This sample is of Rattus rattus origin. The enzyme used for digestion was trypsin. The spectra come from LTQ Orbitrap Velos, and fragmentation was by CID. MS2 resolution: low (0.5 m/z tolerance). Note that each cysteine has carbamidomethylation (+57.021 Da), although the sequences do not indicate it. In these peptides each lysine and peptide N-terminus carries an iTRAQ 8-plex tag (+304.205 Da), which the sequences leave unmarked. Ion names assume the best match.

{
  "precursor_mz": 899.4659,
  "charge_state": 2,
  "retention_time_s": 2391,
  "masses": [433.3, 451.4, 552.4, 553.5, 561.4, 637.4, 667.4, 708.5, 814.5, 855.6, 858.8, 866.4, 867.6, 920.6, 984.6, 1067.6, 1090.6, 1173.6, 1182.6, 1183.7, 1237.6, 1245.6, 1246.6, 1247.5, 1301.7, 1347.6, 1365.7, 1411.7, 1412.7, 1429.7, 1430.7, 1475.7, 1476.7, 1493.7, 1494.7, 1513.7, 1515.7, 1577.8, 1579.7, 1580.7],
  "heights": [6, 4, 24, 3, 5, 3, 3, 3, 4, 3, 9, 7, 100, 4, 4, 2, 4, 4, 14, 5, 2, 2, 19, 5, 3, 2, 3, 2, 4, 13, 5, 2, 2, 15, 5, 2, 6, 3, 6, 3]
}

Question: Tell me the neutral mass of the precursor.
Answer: Computed: 1796.917 Da. Method: (m/z − 1.00728) × 2.

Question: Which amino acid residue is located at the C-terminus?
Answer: Lysine (K).

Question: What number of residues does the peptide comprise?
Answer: The peptide is 9 residues long.

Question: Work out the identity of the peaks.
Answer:
451.4 y1
552.4 y2
667.4 y3
814.5 y4
1090.6 y6
1237.6 y7
1365.7 y8
561.4 b2
708.5 b3
855.6 b4
984.6 b5
1246.6 b7
1347.6 b8
553.5 y2 iso1
1247.5 b7 iso1

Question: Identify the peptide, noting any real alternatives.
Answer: QQM(+15.99)FEFDTK (99%)

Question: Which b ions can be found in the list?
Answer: b2, b3, b4, b5, b7 and b8.

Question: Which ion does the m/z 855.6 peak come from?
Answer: The ion b4 gives the peak at m/z 855.6; it corresponds to the first 4 residues (QQMF), charge 1+.

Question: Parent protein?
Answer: Ubiquitin carboxyl-terminal hydrolase (Uchl5, A0ABK0LGX9, Rattus norvegicus), residues 149 to 157.

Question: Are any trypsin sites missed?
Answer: No.